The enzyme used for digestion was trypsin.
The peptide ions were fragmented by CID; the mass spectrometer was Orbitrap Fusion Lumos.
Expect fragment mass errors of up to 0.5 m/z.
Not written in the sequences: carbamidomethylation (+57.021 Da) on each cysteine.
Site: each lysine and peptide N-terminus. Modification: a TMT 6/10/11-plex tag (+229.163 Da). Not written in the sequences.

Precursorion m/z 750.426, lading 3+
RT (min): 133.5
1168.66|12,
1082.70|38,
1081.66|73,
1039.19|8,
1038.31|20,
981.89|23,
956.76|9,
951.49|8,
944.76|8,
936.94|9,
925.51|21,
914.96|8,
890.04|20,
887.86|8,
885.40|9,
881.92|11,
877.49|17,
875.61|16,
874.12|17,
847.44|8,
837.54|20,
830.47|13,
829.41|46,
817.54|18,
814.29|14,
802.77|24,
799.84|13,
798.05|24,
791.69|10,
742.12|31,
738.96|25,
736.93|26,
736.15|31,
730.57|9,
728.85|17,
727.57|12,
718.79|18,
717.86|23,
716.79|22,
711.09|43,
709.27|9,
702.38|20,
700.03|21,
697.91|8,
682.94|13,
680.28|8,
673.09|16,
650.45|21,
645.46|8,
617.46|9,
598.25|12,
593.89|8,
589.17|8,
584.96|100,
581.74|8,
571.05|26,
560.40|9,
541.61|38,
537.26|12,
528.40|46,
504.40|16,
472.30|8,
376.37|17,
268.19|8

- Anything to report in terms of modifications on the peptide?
  Nope.

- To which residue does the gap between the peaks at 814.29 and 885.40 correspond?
  The gap comes to 71.11. The residue that fits is alanine (A), residue mass 71.04.

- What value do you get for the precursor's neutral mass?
  2248.256 Da [(m/z − 1.00728) × 3].

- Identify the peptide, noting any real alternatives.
  HAPFFPELPVADQVALLR, confident

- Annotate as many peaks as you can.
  [(268.19, "b3++"), (472.30, "y4"), (528.40, "b7++"), (541.61, "y10++"), (584.96, "b8++"), (598.25, "y11++"), (682.94, "b10++"), (711.09, "y13++"), (814.29, "y7"), (829.41, "b5"), (830.47, "b5 iso1"), (885.40, "y8"), (981.89, "b16++"), (1038.31, "b17++"), (1081.66, "y10"), (1082.70, "y10 iso1"), (1168.66, "b8")]

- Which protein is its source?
  Nuclear receptor subfamily 2 group F member 6 (NR2F6, P10588), residues 219 to 236.

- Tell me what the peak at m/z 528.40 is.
  At m/z 528.40 the ion is b7++, which denotes the first 7 residues (HAPFFPE), charge 2+.

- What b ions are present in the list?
  b3, b5, b7, b8, b10, b16 and b17.

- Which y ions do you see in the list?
  y4, y7, y8, y10, y11 and y13.